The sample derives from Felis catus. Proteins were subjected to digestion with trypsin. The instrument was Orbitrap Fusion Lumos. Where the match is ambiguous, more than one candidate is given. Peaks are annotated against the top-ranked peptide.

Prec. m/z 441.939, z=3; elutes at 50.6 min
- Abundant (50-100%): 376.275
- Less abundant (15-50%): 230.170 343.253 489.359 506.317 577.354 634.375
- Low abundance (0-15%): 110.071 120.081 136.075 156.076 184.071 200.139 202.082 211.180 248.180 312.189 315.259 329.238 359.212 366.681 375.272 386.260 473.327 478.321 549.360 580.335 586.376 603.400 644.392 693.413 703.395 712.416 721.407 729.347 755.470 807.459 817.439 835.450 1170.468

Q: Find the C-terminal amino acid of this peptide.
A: Lysine, symbol K.

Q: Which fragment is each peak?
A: {"376.275": "y1 +K[+229.1629]", "489.359": "y2 +I", "603.400": "y3 +N", "343.253": "b1 +[+229.1629]-L", "506.317": "b2 +Y", "577.354": "b3 +A", "634.375": "b4 +G", "721.407": "b5 +S", "835.450": "b6 +N", "586.376": "y3-NH3", "703.395": "b5-H2O", "817.439": "b6-H2O", "315.259": "a1", "478.321": "a2", "549.360": "a3", "693.413": "a5", "807.459": "a6", "184.071": "int(SN-H2O)", "202.082": "int(SN)", "136.075": "imm(Y)", "230.170": "whole tag"}

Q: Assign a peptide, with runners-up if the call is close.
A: [+229.1629]-LYAGSNIK[+229.1629]
Posterior probability: 0.99

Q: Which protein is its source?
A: Thioredoxin reductase 1, cytoplasmic (TXNRD1, A0ABI7XWG7), residues 522 to 529.